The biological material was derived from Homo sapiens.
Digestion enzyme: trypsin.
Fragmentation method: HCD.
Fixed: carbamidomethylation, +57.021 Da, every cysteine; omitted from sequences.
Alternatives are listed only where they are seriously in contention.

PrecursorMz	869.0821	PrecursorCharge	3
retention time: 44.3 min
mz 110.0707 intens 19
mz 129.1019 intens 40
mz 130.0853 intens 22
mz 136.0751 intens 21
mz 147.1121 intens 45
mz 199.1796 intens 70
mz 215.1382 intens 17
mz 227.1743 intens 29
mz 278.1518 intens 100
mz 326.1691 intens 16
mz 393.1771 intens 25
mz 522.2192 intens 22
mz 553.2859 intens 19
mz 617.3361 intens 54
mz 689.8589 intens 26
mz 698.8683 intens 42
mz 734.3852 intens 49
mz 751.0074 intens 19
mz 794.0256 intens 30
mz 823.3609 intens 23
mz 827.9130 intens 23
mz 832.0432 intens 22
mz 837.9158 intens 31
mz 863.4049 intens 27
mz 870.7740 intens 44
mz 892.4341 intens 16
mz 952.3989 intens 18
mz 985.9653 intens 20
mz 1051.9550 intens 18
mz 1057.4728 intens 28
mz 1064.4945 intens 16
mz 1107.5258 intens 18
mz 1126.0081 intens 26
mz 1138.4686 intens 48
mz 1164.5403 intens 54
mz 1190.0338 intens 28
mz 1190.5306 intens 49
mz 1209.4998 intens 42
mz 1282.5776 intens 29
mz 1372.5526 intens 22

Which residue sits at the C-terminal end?
K (lysine).

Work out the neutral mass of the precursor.
It comes to 2604.224 Da, via (m/z − 1.00728) × 3.

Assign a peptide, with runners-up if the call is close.
IIEHNIRNDKYAGEEGMIEDMK
How sure: very high

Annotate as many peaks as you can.
Imm-H	110.07
y1-H2O	129.10
y1-NH3	130.09
Imm-Y	136.08
y1	147.11
a2	199.18
b2	227.17
y2	278.15
y3	393.18
y4	522.22
b9²⁺	553.29
b10²⁺	617.34
b11-H2O²⁺	689.86
b11²⁺	698.87
b12²⁺	734.39
y7	823.36
prec-NH3³⁺	863.40
y8	952.40
b17²⁺	985.97
y10	1138.47
b20²⁺	1164.54
y20²⁺	1190.03
y20²⁺ M+1	1190.53
y11	1209.50
y12	1372.55

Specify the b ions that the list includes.
b2, b9, b10, b11, b12, b17 and b20.

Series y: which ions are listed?
y1, y2, y3, y4, y7, y8, y10, y11, y12 and y20.

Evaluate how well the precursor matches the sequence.
theoretical_mz=869.0844; error=-2.6 ppm.